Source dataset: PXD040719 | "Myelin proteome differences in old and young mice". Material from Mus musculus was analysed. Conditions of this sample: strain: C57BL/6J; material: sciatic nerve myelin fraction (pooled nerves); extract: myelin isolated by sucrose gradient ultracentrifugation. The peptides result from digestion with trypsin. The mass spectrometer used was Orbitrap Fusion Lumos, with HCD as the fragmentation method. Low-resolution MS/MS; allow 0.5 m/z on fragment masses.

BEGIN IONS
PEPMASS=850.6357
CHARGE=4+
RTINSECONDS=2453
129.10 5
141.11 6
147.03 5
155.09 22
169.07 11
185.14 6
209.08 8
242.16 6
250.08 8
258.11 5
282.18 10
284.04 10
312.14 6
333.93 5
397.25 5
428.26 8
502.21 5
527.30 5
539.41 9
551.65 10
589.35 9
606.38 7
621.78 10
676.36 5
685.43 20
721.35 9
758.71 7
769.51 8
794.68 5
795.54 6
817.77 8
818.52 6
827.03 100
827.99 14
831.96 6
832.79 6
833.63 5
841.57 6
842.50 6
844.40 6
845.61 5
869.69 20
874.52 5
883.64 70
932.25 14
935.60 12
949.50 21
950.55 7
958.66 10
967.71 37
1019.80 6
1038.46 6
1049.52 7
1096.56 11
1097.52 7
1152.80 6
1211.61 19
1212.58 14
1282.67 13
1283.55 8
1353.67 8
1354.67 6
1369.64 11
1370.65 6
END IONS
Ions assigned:
827.03 b15++
883.64 b16++
967.71 y18++ or b18++
949.50 y8+
685.43 b12++
1211.61 y10+
1212.58 y10+ 13C
932.25 y17++ or b17++
1282.67 y11+
1096.56 y9+
1369.64 b12+
551.65 b15+++
621.78 b17+++
958.66 b18-H2O++ or y18-H2O++
589.35 y5-NH3+ or b16+++
721.35 y6+
1353.67 y12+
209.08 b2+
769.51 b14++ or y14++
1283.55 y11+ 13C
250.08 y2+
1097.52 y9+ 13C
950.55 y8+ 13C
606.38 y5+
1354.67 y12+ 13C
1370.65 b12+ 13C
312.14 b3+
1152.80 b22++
129.10 y1-H2O+
147.03 y1+
397.25 a4+
Best candidate: AHCLSEVEHDTM(ox)PADLPAIAADFVEDQEVCK [99%]
Formula: C144H223N37O52S3; Calculated monoisotopic mass: 3398.5105 Da; Error: +0.9 ppm; Source protein: Albumin (Alb, P07724); Residues: 311-341; Protein's organism: Mus musculus; Measured neutral mass: 3398.514 Da; Stretches of unproven order: A1-H2, L4-M12, P13-D15, A18-I19, V24-E25, Q27-V29